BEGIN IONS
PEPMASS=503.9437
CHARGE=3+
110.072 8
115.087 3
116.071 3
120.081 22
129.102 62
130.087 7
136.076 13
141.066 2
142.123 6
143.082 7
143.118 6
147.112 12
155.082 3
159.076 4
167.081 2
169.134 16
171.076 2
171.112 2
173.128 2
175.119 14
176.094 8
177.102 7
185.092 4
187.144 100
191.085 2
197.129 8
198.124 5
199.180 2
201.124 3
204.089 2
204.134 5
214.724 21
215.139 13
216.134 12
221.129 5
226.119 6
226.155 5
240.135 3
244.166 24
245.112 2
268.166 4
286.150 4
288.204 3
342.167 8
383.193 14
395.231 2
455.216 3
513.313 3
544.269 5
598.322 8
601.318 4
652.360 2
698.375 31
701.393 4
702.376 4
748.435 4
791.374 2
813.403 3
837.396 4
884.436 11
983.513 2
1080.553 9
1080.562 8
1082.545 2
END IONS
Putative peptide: TISKPVADPS[Formyl]ELPK
ID confidence: high
PTMs: formylation on S10; Protein's organism: Brachypodium distachyon
Peak identities: 129.102 is y1-H2O | 130.087 is y1-NH3 | 147.112 is y1 | 187.144 is a2 | 197.129 is b2-H2O | 215.139 is b2 | 226.155 is y2-H2O | 244.166 is y2 | 268.166 is int PVA | 383.193 is int PVAD | 455.216 is int PS[Formyl]EL | 601.318 is y5 | 698.375 is y6 | 813.403 is y7 | 884.436 is y8 | 983.513 is y9 | 1080.553 is y10

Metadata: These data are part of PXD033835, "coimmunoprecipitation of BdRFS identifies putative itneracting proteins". This one is from Brachypodium distachyon. The sample: material: leaf; health: healthy; extract: co-immunoprecipitation eluate, in-gel trypsin digest. The peptides come from proteins digested with trypsin. Mass spectrometer: Q Exactive HF. Fragment peaks have been charge-reduced to 1+ wherever their charge could be determined.